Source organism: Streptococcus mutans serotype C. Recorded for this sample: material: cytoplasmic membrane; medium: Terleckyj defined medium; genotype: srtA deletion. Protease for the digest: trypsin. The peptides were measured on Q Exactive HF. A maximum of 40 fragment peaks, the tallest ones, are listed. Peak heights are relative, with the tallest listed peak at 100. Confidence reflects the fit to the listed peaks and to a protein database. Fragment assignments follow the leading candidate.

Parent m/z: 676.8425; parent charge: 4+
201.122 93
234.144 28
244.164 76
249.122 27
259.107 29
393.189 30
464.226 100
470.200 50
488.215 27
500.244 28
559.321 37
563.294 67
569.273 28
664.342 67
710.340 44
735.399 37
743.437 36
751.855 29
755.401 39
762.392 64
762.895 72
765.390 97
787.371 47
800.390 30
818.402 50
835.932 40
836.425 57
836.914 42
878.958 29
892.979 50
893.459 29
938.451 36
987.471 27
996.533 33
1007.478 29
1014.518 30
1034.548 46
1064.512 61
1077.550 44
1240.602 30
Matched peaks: y2 = 234.144, y7 = 735.399, y13 2+ = 751.855, y14 2+ = 787.371, b8-H2O = 800.390, b8 = 818.402, y15 2+ = 836.914, b10-H2O = 1014.518, y10 = 1077.550, y11 = 1240.602
Candidate: IATMKGDTITVADFYNEVKNSTASK
Conf.: 0.90
Modified residues: none; Molecular formula: C117H190N30O41S; Theoretical neutral mass: 2703.3425 Da; Error: -0.6 ppm; Matched intensity: 20%; Bond coverage: 8 of 24; Observed mass: 2703.341 Da; Residues the ladder does not order: I1-T8, I9-T10, D13-F14, N16-V18, K19-A23, S24-K25
Further peaks fit a co-eluting peptide: EFGATVIDMGGGQTTVASMR, charge 3, m/z 676.66; its peaks: y3 = 393.189, y4 = 464.226, y5 = 563.294, y6 = 664.342, y7 = 765.390, y11 = 1064.512